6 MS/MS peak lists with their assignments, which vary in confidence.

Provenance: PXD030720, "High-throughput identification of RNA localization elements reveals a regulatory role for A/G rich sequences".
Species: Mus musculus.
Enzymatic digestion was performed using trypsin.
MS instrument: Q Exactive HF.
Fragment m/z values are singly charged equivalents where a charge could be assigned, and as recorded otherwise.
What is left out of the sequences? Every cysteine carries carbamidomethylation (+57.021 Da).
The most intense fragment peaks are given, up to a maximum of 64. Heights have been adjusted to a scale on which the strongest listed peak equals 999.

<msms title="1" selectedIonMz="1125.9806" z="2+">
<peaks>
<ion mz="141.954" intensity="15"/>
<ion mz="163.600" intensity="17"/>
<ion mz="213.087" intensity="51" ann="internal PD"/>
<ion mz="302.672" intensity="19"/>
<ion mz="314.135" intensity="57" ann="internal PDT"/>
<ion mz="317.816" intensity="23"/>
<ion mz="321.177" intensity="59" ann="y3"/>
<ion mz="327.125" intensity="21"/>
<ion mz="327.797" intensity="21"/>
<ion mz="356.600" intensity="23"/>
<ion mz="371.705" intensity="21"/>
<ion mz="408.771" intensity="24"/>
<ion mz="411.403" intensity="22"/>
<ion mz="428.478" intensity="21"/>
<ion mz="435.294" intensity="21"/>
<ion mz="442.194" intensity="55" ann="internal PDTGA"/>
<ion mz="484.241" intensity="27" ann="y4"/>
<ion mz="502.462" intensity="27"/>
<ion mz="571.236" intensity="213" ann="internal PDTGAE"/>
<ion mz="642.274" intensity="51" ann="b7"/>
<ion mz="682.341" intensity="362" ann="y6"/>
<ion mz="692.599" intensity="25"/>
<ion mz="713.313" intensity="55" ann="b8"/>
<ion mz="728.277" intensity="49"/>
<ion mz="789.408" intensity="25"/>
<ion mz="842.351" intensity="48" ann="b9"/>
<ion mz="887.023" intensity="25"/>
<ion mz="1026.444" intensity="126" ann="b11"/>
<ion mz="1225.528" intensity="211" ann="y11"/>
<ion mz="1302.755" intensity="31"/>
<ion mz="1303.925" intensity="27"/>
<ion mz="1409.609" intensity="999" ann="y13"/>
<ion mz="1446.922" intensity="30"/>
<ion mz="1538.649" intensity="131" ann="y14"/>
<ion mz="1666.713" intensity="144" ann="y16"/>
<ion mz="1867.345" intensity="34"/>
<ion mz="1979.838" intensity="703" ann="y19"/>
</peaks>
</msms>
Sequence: EAAPDTGAEPSPEDSDPTYSSK
Certainty: 0.90
Alternative assignments: none close
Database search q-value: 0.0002
Neutral mass: 2249.947 Da

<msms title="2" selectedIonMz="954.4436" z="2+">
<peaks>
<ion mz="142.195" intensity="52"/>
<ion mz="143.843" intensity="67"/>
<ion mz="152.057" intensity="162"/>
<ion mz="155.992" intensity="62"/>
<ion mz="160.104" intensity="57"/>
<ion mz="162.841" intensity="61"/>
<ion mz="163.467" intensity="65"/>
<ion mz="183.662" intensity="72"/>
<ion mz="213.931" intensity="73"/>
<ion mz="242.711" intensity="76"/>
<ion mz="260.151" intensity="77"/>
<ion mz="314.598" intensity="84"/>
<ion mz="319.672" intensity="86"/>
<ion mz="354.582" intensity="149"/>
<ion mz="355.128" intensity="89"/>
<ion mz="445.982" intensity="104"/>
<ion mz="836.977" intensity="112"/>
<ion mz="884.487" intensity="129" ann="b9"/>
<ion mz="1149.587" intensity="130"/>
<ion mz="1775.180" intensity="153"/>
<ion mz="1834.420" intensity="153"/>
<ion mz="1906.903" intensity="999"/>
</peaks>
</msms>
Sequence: LGVPTEVSTDIPEM[+15.9949]DTST
Certainty: 0.60
Alternative assignments: something else, probability 0.40
Neutral mass: 1906.873 Da

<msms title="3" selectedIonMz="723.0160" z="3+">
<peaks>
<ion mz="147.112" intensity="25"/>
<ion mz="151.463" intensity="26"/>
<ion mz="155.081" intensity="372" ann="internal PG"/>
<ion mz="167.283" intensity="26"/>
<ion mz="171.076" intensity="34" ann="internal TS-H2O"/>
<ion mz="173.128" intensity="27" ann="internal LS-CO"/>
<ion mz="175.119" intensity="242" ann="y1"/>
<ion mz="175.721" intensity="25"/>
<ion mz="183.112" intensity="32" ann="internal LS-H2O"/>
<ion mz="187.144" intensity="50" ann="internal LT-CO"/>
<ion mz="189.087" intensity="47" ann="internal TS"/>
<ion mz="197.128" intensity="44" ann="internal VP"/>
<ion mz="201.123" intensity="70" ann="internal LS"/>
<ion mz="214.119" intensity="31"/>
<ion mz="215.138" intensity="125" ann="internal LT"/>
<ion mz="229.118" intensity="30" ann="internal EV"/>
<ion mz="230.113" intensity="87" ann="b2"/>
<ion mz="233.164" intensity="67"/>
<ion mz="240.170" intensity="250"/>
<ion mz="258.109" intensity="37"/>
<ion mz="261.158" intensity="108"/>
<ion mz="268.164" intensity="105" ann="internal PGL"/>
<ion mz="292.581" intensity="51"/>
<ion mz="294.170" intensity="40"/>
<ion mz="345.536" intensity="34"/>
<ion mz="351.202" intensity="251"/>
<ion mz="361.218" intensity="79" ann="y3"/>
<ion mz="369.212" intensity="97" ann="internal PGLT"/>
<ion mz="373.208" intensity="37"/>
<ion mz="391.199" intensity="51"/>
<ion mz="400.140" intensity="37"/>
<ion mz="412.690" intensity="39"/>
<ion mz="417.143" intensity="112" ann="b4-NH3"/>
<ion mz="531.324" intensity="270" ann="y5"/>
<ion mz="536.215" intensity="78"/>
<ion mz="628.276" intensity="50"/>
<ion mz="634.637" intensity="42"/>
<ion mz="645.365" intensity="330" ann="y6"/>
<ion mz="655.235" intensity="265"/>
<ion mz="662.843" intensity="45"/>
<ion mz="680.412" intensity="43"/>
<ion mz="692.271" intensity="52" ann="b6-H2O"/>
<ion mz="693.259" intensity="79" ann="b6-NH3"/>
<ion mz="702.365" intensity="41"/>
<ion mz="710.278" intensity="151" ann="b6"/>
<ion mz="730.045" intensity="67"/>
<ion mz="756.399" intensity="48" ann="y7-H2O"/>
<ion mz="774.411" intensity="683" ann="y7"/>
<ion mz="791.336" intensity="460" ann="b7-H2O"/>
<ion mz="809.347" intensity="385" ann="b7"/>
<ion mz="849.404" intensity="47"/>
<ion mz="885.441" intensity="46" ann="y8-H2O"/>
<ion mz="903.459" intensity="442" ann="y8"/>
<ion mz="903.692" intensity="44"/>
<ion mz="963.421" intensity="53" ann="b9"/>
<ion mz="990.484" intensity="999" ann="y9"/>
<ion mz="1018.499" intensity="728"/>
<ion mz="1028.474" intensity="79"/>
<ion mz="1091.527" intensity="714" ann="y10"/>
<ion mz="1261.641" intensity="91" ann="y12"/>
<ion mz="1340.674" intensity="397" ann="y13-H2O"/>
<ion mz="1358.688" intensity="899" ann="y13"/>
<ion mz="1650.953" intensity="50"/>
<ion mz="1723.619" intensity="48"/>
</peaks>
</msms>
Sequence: QTM[+15.9949]GFEVPGLTSEENGLSVR
Certainty: 0.99
Alternative assignments: none close
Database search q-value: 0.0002
Neutral mass: 2166.026 Da

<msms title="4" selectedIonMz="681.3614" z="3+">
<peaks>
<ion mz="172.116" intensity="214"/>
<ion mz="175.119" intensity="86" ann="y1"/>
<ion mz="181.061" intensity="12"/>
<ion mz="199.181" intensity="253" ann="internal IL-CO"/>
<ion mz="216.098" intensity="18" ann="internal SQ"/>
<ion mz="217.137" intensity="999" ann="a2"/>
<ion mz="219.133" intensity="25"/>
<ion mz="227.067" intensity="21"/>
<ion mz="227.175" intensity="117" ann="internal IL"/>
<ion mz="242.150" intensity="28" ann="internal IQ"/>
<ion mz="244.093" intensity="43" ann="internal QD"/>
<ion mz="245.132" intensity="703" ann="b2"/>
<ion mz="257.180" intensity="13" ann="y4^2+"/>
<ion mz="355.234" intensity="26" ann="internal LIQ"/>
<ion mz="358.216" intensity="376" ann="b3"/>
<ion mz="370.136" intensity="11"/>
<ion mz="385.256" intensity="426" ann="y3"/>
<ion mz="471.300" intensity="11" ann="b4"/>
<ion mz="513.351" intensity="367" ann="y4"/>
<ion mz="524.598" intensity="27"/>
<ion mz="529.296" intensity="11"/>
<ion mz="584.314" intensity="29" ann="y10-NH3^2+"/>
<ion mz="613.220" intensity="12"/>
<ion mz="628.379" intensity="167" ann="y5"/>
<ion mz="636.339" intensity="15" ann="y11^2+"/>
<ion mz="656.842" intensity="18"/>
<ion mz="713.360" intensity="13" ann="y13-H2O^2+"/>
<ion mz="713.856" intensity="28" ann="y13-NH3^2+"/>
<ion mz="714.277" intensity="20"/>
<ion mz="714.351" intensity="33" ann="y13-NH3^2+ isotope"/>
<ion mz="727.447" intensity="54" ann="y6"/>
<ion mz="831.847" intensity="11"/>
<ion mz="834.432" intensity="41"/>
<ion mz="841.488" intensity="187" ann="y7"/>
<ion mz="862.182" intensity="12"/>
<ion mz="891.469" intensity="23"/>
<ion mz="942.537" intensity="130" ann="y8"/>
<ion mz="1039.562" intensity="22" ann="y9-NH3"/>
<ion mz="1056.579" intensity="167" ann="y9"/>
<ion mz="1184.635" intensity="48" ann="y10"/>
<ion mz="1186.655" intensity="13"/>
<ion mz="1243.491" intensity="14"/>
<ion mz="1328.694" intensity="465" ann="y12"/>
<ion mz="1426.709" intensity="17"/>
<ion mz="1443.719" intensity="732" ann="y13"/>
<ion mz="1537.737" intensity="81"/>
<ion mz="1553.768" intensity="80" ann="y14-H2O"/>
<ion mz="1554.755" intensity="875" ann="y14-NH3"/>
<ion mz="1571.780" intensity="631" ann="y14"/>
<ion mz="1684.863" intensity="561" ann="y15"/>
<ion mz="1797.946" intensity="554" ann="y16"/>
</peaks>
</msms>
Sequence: MILIQDGSQNTNVDKPLR
Certainty: 0.99
Alternative assignments: none close
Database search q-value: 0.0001
Neutral mass: 2041.062 Da

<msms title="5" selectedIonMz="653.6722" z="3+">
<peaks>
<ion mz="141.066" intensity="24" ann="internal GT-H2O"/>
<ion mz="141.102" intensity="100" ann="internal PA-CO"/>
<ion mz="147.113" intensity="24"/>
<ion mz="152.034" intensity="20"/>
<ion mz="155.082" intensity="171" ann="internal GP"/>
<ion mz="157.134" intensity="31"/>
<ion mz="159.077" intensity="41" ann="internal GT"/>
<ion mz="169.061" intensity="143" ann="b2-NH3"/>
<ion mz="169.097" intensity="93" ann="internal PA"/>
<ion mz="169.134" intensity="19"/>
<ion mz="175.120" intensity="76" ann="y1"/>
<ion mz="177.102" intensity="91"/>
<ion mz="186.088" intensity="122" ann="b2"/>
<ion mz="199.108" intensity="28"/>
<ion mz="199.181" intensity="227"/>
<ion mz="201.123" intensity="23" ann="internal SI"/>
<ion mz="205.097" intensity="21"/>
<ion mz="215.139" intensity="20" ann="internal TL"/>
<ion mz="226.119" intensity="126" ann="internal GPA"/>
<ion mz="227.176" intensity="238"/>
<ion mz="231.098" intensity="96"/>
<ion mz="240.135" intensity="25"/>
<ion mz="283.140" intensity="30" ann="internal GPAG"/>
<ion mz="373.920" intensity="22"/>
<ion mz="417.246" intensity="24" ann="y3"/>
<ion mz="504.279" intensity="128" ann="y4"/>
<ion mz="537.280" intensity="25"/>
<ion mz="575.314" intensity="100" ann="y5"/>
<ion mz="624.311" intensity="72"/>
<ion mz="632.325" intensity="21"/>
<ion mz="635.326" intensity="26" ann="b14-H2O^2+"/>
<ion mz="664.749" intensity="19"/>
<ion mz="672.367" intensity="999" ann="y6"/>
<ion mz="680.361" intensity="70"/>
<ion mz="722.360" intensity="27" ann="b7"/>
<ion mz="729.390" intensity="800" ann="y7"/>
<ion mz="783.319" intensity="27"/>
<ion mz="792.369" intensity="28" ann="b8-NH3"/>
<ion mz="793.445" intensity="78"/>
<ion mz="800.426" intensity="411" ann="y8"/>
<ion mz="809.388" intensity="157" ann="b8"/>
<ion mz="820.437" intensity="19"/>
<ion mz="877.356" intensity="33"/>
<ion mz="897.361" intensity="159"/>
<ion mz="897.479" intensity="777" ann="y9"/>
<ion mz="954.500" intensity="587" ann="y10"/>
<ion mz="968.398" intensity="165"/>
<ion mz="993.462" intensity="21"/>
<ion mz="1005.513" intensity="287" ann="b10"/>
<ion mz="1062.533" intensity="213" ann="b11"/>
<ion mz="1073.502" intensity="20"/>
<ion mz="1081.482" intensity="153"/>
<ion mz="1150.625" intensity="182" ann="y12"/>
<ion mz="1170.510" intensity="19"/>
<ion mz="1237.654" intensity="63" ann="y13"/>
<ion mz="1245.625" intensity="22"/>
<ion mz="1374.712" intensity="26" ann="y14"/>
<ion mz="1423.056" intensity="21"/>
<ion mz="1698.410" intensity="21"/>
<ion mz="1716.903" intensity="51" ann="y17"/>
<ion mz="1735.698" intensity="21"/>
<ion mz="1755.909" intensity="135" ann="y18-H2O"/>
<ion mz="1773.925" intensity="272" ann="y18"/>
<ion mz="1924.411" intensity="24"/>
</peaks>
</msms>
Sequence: GQGTLQHSPVGPAGPASIER
Certainty: 0.99
Alternative assignments: none close
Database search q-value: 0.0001
Neutral mass: 1957.995 Da

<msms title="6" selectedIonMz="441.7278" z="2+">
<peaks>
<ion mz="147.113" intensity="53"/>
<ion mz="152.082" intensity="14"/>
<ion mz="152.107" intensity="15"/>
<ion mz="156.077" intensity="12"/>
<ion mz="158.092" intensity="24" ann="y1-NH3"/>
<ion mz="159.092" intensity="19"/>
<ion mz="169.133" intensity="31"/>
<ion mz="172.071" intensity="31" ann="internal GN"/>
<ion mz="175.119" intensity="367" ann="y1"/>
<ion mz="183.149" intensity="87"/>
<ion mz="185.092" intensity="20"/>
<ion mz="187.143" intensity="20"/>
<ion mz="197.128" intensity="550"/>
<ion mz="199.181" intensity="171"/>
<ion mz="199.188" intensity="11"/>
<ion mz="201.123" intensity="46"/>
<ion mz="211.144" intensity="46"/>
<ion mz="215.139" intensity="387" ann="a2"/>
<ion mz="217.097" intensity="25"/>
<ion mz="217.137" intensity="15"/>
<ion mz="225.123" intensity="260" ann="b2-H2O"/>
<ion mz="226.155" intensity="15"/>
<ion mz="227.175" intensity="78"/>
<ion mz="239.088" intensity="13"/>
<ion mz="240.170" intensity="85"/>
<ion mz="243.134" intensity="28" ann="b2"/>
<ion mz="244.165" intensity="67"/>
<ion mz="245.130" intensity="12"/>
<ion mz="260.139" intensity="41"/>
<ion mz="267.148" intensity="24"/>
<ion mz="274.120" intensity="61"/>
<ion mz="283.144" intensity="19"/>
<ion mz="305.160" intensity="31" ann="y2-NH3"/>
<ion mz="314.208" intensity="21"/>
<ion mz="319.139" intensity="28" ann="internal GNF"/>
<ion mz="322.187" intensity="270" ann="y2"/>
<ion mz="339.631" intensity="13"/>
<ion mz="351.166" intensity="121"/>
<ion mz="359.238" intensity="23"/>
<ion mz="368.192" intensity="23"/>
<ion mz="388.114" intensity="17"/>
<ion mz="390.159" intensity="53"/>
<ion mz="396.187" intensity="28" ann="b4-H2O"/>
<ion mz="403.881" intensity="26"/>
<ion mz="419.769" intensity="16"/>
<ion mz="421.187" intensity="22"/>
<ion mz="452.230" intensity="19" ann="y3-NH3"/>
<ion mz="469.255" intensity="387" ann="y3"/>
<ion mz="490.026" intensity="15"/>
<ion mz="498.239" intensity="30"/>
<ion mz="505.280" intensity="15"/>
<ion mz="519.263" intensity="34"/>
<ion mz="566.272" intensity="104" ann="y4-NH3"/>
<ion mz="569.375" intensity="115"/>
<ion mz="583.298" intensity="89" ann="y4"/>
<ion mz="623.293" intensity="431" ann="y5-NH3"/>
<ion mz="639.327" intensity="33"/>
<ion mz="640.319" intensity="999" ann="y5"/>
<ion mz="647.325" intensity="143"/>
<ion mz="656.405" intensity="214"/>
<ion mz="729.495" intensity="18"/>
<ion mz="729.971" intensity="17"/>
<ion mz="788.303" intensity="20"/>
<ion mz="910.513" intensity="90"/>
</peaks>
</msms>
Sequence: ELGNFFR
Certainty: 0.98
Alternative assignments: none close
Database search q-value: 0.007
Neutral mass: 881.441 Da